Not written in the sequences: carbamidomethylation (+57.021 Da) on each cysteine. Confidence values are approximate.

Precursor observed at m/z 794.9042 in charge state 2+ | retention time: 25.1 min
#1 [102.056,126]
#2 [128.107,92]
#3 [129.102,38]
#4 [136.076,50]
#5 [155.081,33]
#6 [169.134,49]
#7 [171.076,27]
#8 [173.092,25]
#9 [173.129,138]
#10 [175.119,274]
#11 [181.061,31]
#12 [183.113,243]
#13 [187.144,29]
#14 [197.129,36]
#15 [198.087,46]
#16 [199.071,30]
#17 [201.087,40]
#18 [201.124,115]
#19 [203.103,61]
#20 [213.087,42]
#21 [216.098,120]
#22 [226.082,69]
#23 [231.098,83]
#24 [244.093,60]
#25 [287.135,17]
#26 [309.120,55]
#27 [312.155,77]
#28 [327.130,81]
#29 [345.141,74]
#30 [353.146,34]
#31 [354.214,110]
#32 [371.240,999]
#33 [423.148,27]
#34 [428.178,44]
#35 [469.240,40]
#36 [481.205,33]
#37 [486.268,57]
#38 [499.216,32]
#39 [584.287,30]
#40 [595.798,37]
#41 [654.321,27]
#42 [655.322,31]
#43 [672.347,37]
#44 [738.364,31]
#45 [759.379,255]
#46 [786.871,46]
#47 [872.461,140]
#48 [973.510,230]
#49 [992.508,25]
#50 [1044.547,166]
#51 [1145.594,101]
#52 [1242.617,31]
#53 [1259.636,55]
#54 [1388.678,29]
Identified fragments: y1 (175.12); y3 (371.24); y4 (486.27); y5 (672.35); y6 (759.38); y7 (872.46); y8 (973.51); y9 (1044.55); y10 (1145.59); y11 (1259.64); y12 (1388.68); b2 (201.12); y3-NH3 (354.21); y4-NH3 (469.24); y5-NH3 (655.32); y11-NH3 (1242.62); b2-H2O (183.11); b3-H2O (312.16); a2 (173.13); int. TA-H2O (155.08); int. PV-CO (169.13); int. TA (173.09); int. PV (197.13); int. NT-H2O (198.09); int. TE-CO (203.10); int. DP (213.09); int. NT (216.10); int. EN-H2O (226.08); int. TE (231.10); int. EN (244.09); int. NTA (287.14); int. TEN-H2O (327.13); int. TEN (345.14); E immonium (102.06)
Call: VTENTATISWDPVR (99%)
Monoisotopic mass: 1587.7893 Da
Matched intensity: 84%
Bond coverage: 11 of 13
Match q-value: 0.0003
Protein match: Tenascin-N (Tnn, Q80Z71)
Protein's organism: Mus musculus
Observed mass: 1587.794 Da
Order taken from the database: V1-T2, P12-V13

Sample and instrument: Source species: Mus musculus. Recorded for this sample: material: plantaris tendon; genotype: wild type; treatment: mechanical overload; time: 14 days overload; extract: 4 M guanidine-HCl soluble fraction. The enzyme used for digestion was trypsin. Data were collected on Q Exactive.